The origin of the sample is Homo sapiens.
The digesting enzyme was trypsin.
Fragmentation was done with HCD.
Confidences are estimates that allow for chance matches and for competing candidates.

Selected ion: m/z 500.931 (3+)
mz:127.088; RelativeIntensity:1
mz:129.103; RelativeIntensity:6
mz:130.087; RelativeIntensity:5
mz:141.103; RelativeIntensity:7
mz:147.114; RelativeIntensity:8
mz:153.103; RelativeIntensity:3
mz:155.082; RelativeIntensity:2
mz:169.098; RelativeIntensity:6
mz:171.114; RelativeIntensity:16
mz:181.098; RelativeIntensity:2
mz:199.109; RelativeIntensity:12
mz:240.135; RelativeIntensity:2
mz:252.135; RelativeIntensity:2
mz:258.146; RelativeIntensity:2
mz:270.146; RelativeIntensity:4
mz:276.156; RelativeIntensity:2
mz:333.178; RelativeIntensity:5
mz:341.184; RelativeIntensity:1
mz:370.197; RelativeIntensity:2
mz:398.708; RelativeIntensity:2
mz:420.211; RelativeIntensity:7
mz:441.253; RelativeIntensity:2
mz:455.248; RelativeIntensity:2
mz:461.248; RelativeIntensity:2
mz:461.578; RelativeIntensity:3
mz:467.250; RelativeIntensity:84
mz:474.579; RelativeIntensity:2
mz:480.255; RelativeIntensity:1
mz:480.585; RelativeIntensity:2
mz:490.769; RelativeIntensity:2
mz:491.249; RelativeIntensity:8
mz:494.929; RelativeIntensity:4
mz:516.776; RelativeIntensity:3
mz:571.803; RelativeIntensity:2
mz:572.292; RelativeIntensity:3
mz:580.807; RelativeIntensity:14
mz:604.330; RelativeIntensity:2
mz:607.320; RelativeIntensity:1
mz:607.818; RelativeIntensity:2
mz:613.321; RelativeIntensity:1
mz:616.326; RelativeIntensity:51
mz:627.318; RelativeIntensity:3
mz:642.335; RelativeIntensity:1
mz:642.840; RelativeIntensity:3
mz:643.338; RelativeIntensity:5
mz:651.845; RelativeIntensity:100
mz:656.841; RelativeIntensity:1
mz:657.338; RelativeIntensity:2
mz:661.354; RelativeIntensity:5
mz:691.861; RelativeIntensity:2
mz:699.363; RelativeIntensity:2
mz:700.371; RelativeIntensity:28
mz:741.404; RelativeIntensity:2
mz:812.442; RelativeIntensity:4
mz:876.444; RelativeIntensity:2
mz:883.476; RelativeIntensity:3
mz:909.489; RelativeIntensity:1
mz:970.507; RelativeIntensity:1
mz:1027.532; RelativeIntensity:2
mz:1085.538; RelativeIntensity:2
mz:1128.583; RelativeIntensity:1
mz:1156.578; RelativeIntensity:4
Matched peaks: {"y1 +K": 147.114, "y2 +E": 276.156, "y3 +G": 333.178, "y4 +S": 420.211, "y5 +A": 491.249, "y6 +L": 604.330, "y7 +G": 661.354, "y9 +SQ": 876.444, "y10^2 +R": 516.776, "y11^2 +Q": 580.807, "y12^2 +A": 616.326, "y13^2 +A": 651.845, "y14^2 +P": 700.371, "y14^3": 467.250, "b2 +TP": 199.109, "b3 +A": 270.146, "b4 +A": 341.184, "b13^2": 613.321, "y1-H2O": 129.103, "y1-NH3": 130.087, "y2-H2O": 258.146, "y7-H2O": 643.338, "y11-H2O^2": 571.803, "y11-NH3^2": 572.292, "y12-NH3^2": 607.818, "y13-H2O^2": 642.840, "y14-NH3^2": 691.861, "b2-H2O": 181.098, "b3-H2O": 252.135, "a2": 171.114, "p-H2O^3": 494.929, "internal PA-CO": 141.103, "internal PA": 169.098, "internal PAA": 240.135}
Candidates, best first:
* TPAAQRSQGLASGEK (0.99)
Bond coverage: 13 of 14
From protein: Protein DDI1 homolog 1 (DDI1, Q8WTU0)
Organism: Homo sapiens
Precursor neutral mass: 1499.771 Da
Stretches of unproven order: S7-Q8